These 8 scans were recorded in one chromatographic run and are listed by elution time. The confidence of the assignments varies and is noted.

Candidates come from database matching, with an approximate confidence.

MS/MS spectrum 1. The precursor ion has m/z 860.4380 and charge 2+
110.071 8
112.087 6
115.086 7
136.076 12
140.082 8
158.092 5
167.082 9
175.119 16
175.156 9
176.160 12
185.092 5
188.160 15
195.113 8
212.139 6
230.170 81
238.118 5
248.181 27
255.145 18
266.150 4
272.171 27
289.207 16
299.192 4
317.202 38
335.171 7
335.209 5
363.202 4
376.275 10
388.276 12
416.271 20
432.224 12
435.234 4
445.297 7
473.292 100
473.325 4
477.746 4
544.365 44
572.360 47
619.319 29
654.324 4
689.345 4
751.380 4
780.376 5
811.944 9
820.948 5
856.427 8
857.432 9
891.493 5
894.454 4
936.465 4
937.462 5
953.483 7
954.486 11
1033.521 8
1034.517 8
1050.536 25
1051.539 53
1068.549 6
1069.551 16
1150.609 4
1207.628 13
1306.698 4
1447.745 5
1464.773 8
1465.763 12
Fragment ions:
473.292	b3
230.170	cleaved tag
572.360	b4
544.365	a4
317.202	b1
619.319	y5
272.171	y2
1050.536	y10-98
416.271	b2
255.145	y2-17
175.119	y1
289.207	a1
388.276	a2
136.076	imm(Y)
167.082	internal PS-18
856.427	y8-98
195.113	internal PP
953.483	y9-98
445.297	a3
112.087	imm(R-17)
158.092	y1-17
185.092	internal PS
266.150	internal PPA
363.202	internal PPPA
435.234	y3
Proposed sequence: [+229.1629]-SVGVPPPAS[+79.9663]PSYPR (99%)
Cleavage: one end was not made by the enzyme | Order not shown by the fragments: P5-S9, P10-S11

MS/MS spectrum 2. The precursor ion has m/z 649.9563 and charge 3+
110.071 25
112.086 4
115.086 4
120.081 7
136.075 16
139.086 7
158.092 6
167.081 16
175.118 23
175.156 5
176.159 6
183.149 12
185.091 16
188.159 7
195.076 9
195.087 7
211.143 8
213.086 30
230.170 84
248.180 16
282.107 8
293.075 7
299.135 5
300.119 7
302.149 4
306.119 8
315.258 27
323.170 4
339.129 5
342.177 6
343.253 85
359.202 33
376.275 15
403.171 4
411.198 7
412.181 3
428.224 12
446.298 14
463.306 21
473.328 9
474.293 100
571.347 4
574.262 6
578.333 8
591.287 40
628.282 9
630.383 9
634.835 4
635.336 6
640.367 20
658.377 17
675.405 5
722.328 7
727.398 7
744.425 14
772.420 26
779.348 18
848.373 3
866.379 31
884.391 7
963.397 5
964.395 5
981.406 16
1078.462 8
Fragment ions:
474.293	b2
343.253	b1
230.170	cleaved tag
591.287	y5-98
359.202	y3
866.379	y8-98
213.086	internal PD
315.258	a1
772.420	b5
175.118	y1
640.367	b4-18
779.348	y7-98
658.377	b4
981.406	y9-98
185.091	internal PS
167.081	internal PS-18
136.075	imm(Y)
446.298	a2
744.425	a5
428.224	y4-98
630.383	a4
1078.462	y10-98
282.107	internal PDS-18
722.328	y6-98
300.119	internal PDS
342.177	y3-17
158.092	y1-17
299.135	internal PSN
112.086	imm(R-17)
571.347	b3
Proposed sequence: [+229.1629]-LMPSNPDSGMYS[+79.9663]PSR (99%)
Cleavage: one end was not made by the enzyme | Order not shown by the fragments: P6-S12, P13-S14

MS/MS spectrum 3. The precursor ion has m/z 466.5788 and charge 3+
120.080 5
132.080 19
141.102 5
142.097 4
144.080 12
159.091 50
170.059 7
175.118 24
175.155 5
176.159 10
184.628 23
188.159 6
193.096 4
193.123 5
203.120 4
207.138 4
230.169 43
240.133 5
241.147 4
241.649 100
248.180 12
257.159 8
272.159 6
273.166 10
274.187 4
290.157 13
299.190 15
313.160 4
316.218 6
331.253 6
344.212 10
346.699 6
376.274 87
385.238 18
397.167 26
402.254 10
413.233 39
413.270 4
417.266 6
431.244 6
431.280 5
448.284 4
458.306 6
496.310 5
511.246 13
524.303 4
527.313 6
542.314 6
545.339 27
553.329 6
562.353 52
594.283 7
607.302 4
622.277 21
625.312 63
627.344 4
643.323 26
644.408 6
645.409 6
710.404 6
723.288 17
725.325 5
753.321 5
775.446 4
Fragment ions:
230.169	cleaved tag
545.339	y5
397.167	b1
175.118	y1
622.277	b3
257.159	y2-17
594.283	a3
645.409	y6+i
644.408	y6
458.306	y4
725.325	a4
753.321	b4
775.446	y7
274.187	y2
524.303	b3-98
Proposed sequence: [+229.1629]-S[+79.9663]PQMVSAIVR with an M+1 precursor (99%)
Order not shown by the fragments: P2-Q3, A7-I8

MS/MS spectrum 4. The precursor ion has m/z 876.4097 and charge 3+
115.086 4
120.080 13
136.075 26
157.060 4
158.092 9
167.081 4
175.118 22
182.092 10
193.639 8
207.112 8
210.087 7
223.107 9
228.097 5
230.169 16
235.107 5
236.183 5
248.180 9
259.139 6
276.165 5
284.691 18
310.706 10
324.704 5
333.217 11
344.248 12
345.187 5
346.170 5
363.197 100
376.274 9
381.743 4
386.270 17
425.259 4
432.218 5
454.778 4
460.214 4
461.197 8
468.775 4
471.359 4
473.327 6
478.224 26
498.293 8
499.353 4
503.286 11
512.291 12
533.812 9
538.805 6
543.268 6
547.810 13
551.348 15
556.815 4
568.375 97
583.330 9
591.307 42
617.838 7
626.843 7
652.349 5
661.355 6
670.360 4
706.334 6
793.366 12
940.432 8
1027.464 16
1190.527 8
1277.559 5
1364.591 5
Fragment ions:
363.197	y3
568.375	b3-18
591.307	y5
136.075	imm(Y)
478.224	y4
175.118	y1
284.691	b3-18(2+)
386.270	b1
1027.464	y9
230.169	cleaved tag
547.810	b9-18(2+)
120.080	imm(F)
512.291	b8-18(2+)
793.366	y7
333.217	b4-18(2+)
583.330	b10-18(2+)
158.092	y1-17
940.432	y8
207.112	internal SF-28
461.197	y4-17
193.639	b1(2+)
1190.527	y10
626.843	b11-18(2+)
259.139	y2-17
706.334	y6
345.187	y3-18
235.107	internal SF
346.170	y3-17
276.165	y2
670.360	b12-98(2+)
425.259	b6-18(2+)
471.359	a2
468.775	b7-18(2+)
499.353	b2
460.214	y4-18
381.743	b5-18(2+)
556.815	b9(2+)
Proposed sequence: [+229.1629]-RLSPPSSSAASS[+79.9663]YSFSDLN[+0.9840]STR (80%)

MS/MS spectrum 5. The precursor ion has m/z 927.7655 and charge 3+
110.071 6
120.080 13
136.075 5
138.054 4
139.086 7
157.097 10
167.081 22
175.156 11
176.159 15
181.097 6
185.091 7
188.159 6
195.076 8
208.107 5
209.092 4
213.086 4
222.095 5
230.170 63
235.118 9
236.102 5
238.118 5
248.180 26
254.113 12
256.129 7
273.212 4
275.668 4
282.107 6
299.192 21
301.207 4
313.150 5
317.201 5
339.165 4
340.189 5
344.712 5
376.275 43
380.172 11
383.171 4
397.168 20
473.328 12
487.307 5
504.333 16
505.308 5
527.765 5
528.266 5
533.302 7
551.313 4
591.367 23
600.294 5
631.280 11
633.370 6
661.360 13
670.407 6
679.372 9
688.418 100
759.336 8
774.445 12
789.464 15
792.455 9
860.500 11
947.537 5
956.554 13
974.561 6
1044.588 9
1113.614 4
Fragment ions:
688.418	y4
230.170	cleaved tag
376.275	y1
591.367	y3
167.081	internal PS-18
397.168	b1
504.333	y2
789.464	y5
661.360	b4-98
120.080	imm(F)
774.445	b5-98
631.280	b3
860.500	y6
380.172	b4(2+)
157.097	internal PS-28
1044.588	y8
235.118	internal PH
759.336	b4
185.091	internal PS
533.302	b3-98
256.129	internal PSA
670.407	y4-18
110.071	imm(H)
487.307	y2-17
313.150	internal PSQ
344.712	y4(2+)
947.537	y7
528.266	b7-98(2+)+i
238.118	internal PSA-18
527.765	b7-98(2+)
1113.614	y9-98
Proposed sequence: [+229.1629]-S[+79.9663]PHQLLS[+79.9663]PSSFS[+79.9663]PSATPSQK[+229.1629] (55%) or [+229.1629]-S[+79.9663]PHQLLSPS[+79.9663]SFS[+79.9663]PSATPSQK[+229.1629] (10%) or [+229.1629]-S[+79.9663]PHQLLSPSS[+79.9663]FS[+79.9663]PSATPSQK[+229.1629] (10%) or [+229.1629]-S[+79.9663]PHQLLS[+79.9663]PSS[+79.9663]FSPSATPSQK[+229.1629] (5%)

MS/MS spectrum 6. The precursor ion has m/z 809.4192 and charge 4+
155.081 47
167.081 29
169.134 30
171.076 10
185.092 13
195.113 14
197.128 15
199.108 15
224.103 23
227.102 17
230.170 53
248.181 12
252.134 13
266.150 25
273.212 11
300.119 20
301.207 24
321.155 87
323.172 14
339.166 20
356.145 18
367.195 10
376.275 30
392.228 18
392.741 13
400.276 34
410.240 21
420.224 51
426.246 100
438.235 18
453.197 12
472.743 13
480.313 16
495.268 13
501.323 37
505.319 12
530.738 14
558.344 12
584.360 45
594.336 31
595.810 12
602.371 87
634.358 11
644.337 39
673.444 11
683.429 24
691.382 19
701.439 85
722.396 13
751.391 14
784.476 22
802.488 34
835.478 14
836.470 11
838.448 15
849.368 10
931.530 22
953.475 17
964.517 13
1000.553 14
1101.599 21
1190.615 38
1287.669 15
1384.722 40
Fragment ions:
426.246	y4
602.371	b4
701.439	b5
230.170	cleaved tag
155.081	internal PG
584.360	b4-18
1384.722	y13-98
644.337	y12-98(2+)
1190.615	y11-98
501.323	b3
802.488	b6
400.276	b2
594.336	y6-98
169.134	internal PV-28
167.081	internal PS-18
301.207	b1
683.429	b5-18
784.476	b6-18
1101.599	b9-17
339.166	internal PGPS
438.235	internal PGPSV
356.145	internal PEE
227.102	internal PE
1287.669	y12-98
197.128	internal PV
199.108	internal TP
835.478	y8-98
1000.553	b8-17
195.113	internal PP
185.092	internal PS
495.268	y5-98
964.517	y9-98
722.396	y7-98
252.134	internal PGP
453.197	internal PPEE
595.810	y11-98(2+)
273.212	a1
673.444	a5
Proposed sequence: [+229.1629]-AVTTVTQSTPVPGPSVPPPEELQVS[+79.9663]PGPR with an M+1 precursor (99%)
Order not shown by the fragments: Q7-S25, P26-R29

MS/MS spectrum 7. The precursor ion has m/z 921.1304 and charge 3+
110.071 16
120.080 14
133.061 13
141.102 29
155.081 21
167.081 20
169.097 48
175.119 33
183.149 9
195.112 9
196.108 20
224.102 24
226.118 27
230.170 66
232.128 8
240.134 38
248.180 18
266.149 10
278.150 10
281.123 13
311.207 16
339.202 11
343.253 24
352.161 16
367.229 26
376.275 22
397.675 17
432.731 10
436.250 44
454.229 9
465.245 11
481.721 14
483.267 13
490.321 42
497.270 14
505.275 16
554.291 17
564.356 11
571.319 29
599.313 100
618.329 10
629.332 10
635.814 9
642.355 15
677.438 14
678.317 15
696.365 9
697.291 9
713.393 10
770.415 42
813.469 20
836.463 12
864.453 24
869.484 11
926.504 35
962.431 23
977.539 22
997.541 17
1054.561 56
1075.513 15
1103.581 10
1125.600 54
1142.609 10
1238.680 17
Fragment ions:
599.313	y5
175.119	y1
864.453	y8
962.431	b7
1075.513	b8
432.731	y8(2+)
454.229	y4-17
696.365	y6
Proposed sequence: [+229.1629]-M[+15.9949]DSNTAPLGPSC[+57.0215]PQPPPAPQPQAR with an M+2 precursor (60%)

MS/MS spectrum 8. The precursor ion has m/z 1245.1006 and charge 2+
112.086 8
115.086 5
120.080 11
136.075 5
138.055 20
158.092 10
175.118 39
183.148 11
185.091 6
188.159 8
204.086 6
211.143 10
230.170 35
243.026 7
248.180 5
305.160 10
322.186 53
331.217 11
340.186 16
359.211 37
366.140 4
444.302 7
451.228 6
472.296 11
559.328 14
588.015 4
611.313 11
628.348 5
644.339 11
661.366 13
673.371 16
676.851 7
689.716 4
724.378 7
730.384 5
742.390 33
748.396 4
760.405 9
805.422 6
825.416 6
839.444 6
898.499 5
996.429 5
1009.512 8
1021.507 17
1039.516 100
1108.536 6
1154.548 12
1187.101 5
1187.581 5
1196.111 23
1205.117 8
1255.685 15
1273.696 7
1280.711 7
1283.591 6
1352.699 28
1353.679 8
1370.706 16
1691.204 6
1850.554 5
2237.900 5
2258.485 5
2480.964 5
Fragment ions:
322.186	y2
175.118	y1
359.211	b1
230.170	cleaved tag
742.390	b5-18
1352.699	b10-18
1196.111	prec-98(2+)
1021.507	y9-98
1370.706	b10
340.186	internal PLE
673.371	b4
1255.685	b9
559.328	b3
661.366	y5
183.148	internal PL-28
120.080	imm(F)
331.217	a1
611.313	internal PLREN[+0.9840]
644.339	y5-17
472.296	b2
305.160	y2-17
158.092	y1-17
211.143	internal PL
760.405	b5
112.086	imm(R-17)
1353.679	b10-17
676.851	b10-18(2+)
444.302	a2
185.091	internal SP
451.228	y3
839.444	b6-18
805.422	y7
628.348	b9(2+)
730.384	y6-18
748.396	y6
Proposed sequence: [+229.1629]-ELSNSPLREN[+0.9840]S[+79.9663]FGSPLEFR (90%)
Order not shown by the fragments: P6-E9, S11-F12, P15-L16

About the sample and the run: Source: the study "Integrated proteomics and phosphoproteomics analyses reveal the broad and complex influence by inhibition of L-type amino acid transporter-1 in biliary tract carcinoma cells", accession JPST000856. Source species: Homo sapiens. Sample details: strain: KKU-213; material: biliary tract cancer cells; extract: IMAC phosphopeptide enrichment. Proteolysis: trypsin. The instrument was Q Exactive.